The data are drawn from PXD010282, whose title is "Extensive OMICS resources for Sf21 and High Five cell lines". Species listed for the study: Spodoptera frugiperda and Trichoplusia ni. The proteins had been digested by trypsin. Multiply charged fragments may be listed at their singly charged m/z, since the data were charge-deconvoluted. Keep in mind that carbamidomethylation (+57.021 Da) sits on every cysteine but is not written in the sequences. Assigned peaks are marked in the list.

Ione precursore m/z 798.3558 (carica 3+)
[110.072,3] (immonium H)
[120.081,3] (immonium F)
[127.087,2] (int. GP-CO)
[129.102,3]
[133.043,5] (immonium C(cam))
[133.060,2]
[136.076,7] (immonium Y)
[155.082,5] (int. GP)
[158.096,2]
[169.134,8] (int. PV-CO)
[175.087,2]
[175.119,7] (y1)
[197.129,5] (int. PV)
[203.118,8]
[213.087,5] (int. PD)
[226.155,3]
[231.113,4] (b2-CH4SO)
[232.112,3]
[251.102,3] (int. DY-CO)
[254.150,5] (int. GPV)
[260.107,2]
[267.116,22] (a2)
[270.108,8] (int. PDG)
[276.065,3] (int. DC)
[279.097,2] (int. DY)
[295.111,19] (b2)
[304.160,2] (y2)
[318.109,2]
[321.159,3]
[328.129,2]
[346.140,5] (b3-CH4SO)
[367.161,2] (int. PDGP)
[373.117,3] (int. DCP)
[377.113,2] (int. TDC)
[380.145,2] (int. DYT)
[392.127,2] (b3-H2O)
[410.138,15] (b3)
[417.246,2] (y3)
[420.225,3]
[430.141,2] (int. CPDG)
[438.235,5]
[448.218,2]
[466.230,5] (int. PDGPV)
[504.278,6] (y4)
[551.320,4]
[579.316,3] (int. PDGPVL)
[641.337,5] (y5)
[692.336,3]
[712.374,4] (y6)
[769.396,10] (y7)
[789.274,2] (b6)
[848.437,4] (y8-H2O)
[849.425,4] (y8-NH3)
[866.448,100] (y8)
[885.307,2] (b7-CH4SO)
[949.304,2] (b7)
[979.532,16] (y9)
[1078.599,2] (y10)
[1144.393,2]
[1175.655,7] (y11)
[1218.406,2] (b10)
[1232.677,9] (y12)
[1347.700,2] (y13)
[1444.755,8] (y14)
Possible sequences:
1. M(ox)FDYTDCPDGPVLPGAHSIER, probability 0.99
Mods: oxidation on M1; Molecular formula: C103H153N27O35S2; Bond coverage: 17 of 20; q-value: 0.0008